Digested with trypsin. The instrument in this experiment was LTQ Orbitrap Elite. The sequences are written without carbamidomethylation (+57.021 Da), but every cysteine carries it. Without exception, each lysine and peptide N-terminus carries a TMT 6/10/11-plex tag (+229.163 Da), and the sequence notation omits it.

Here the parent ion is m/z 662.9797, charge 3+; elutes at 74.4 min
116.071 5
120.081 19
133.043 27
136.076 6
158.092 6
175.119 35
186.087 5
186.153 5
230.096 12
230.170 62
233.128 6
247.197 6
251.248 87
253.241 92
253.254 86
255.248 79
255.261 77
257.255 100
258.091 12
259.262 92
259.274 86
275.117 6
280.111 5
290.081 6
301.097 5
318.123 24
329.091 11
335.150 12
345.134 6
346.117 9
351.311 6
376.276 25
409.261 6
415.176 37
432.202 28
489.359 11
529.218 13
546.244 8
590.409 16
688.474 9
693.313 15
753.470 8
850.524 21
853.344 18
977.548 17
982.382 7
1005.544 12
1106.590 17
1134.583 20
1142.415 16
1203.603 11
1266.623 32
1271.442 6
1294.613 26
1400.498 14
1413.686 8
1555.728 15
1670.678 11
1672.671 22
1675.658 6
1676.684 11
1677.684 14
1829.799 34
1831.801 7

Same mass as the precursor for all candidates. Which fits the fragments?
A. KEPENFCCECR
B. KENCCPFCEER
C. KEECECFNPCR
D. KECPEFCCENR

C (KEECECFNPCR).

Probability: 99%
Labelled peaks: 175.12: y1 | 335.15: y2 | 432.20: y3 | 546.24: y4 | 693.31: y5 | 853.34: y6 | 982.38: y7 | 1142.42: y8 | 1400.50: y10 | 1005.54: b4 | 1134.58: b5 | 1294.61: b6 | 1555.73: b8 | 158.09: y1-NH3 | 318.12: y2-NH3 | 415.18: y3-NH3 | 529.22: y4-NH3 | 688.47: a2 | 977.55: a4 | 1106.59: a5 | 1266.62: a6 | 120.08: immonium F | 133.04: immonium C(cam) | 230.17: intact tag